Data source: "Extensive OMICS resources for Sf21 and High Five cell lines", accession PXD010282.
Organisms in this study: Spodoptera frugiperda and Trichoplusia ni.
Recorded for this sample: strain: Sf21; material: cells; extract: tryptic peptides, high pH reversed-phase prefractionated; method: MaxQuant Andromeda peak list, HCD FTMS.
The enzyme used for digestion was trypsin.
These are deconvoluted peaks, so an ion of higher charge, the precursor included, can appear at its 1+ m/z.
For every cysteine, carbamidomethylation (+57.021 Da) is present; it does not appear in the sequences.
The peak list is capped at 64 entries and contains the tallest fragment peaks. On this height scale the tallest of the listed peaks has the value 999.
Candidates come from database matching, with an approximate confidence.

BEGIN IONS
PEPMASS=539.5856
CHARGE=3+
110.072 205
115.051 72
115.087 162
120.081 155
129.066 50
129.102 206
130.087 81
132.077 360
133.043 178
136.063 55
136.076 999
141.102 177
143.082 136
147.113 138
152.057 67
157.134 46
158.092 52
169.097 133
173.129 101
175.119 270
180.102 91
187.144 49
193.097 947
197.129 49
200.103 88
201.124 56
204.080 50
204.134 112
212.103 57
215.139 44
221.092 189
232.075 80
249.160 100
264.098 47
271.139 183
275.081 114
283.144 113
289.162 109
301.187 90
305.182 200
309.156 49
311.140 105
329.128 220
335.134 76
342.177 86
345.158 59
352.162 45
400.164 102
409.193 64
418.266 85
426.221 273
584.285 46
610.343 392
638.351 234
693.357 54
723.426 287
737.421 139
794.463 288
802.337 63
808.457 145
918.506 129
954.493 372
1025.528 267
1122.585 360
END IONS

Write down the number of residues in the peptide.
Residues: 14.

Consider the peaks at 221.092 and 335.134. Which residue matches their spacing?
Measured gap 114.042 versus residue mass 114.043: a match to asparagine (N).

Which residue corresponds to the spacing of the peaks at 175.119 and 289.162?
Taking the difference yields 114.043, in agreement with asparagine (N), residue mass 114.043.

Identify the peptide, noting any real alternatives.
GYNCPACALAIHNR (prob. 99%)

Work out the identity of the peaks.
y1 (175.119); y2 (289.162); y3 (426.221); y5 (610.343); y6 (723.426); y7 (794.463); y8 (954.493); y9 (1025.528); y10 (1122.585); b2 (221.092); b3 (335.134); y1-NH3 (158.092); y3-NH3 (409.193); a2 (193.097); internal-PA-CO (141.102); internal-PA (169.097); internal-AC-CO (204.080); internal-AC (232.075); internal-NC (275.081); internal-CPA (329.128); internal-CAL (345.158); internal-PACA (400.164); internal-PACALA (584.285); H immonium (110.072); C(cam) immonium (133.043); Y immonium (136.076)